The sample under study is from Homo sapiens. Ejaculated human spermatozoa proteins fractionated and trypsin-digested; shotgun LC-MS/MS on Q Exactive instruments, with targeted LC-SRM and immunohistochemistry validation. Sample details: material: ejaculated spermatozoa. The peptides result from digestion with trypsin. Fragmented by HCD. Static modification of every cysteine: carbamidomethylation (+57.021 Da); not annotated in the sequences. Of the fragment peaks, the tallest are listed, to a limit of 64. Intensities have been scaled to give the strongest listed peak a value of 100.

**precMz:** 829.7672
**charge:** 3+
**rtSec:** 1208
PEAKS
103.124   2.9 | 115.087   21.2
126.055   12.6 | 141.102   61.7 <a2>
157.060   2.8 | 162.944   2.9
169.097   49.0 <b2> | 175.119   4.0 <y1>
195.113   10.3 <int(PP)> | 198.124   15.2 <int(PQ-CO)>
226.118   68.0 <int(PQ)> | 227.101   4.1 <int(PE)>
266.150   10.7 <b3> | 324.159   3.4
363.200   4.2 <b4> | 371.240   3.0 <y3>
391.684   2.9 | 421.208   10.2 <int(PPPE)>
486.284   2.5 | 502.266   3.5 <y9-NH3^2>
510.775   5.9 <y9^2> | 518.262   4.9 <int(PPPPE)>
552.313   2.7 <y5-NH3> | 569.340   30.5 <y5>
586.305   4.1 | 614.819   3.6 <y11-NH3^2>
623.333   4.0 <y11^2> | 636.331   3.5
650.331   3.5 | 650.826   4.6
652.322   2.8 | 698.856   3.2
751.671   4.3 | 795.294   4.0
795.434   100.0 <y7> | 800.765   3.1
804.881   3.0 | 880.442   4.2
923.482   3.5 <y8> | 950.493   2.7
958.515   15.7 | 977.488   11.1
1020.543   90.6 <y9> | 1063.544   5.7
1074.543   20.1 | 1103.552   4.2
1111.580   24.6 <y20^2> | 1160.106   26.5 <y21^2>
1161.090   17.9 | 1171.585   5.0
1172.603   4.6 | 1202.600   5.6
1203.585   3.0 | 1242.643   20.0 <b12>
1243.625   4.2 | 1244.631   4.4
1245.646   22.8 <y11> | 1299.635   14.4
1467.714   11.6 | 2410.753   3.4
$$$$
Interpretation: APPPPEPKAEVEPQPQPEPTPVR, strong
Molecular formula: C112H175N29O35 | Calculated mass: 2486.2805 Da | Error: -0.3 ppm | Intensity explained: 72% | Bonds covered: 10 of 22 | Protein: Glyceraldehyde-3-phosphate dehydrogenase, testis-specific (GAPDHS, O14556) | Stretches of unproven order: A1-P2, P5-E12, P13-Q14, P17-E18, P19-T20, P21-V22